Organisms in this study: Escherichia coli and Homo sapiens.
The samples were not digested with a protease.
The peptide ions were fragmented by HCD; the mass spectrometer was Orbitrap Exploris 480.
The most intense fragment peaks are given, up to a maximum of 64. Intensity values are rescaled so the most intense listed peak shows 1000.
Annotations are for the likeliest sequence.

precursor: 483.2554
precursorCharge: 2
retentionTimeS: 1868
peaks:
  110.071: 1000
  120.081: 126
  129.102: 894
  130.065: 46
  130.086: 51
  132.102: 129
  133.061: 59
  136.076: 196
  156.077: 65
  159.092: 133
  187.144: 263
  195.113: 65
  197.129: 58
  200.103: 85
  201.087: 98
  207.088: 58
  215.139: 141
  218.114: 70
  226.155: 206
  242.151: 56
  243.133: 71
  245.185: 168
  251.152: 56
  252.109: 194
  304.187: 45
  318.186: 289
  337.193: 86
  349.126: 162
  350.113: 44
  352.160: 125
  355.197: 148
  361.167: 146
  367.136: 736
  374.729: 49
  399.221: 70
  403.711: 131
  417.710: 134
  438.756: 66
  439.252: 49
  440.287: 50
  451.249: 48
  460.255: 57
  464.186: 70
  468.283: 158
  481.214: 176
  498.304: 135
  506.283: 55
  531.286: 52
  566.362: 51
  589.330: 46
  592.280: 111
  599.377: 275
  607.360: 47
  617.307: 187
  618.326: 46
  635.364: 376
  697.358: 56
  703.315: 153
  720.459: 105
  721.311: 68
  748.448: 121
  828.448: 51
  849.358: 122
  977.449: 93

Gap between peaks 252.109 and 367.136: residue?
Gap 115.027: aspartate (D), residue mass 115.027.

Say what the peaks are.
imm. H 110.071, y1 132.102, y2 245.185, b2 252.109, b3-H2O 349.126, b3-NH3 350.113, b6-H2O 2+ 352.160, PKE internal 355.197, b6 2+ 361.167, b3 367.136, b7 2+ 417.710, b4 464.186, PKEL internal 468.283, b5 592.280, y5 599.377, b6-H2O 703.315, y7 828.448

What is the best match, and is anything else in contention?
HNDPKELL, probability 0.99

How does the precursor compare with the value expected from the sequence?
Error in ppm: -1.6 (calculated m/z 483.2562).

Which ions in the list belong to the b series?
b2, b3, b4, b5, b6 and b7.

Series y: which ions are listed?
y1, y2, y5 and y7.